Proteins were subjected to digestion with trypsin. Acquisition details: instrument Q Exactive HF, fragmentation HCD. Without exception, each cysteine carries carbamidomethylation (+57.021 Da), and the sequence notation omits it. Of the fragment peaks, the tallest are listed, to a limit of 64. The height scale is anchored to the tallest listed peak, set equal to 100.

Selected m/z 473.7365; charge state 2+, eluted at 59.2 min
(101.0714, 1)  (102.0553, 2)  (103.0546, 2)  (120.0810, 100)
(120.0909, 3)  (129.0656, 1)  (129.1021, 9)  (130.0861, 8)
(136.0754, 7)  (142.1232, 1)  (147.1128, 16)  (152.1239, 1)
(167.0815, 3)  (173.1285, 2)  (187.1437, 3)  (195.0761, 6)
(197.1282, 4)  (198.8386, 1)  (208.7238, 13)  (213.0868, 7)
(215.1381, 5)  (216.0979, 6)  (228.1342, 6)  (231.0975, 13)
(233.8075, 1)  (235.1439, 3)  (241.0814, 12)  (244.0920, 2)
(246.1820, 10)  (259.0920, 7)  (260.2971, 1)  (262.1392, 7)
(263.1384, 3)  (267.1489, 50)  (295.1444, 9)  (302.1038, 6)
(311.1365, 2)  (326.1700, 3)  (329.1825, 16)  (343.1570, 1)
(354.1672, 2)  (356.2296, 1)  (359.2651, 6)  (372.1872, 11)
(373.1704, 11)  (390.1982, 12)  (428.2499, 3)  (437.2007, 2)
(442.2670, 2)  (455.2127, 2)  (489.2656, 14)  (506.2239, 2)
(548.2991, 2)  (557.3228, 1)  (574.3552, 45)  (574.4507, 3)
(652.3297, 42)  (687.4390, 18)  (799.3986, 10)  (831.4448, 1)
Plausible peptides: {"FFYVQDK": 0.99}
Modified residues: none
Chemical formula: C47H63N9O12
Mass error: -1.2 ppm
Bond coverage: 6 of 6
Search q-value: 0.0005
Protein match: Glycine--tRNA ligase beta subunit (glyS, A0A3S6QPF7)
Protein positions: 283-289
Observed mass: 945.458 Da
Matched peaks:
mz,ion
120.0810,Imm-F
267.1489,a2
652.3297,y5
147.1128,y1
489.2656,y4
390.1982,y3
372.1872,y3-H2O
373.1704,y3-NH3
799.3986,y6
295.1444,b2
129.1021,y1-H2O
130.0861,y1-NH3
136.0754,Imm-Y
262.1392,y2
228.1342,int VQ
216.0979,int QD-CO
263.1384,int YV
235.1439,int YV-CO
311.1365,int FY
244.0920,int QD
506.2239,int YVQD
101.0714,Imm-Q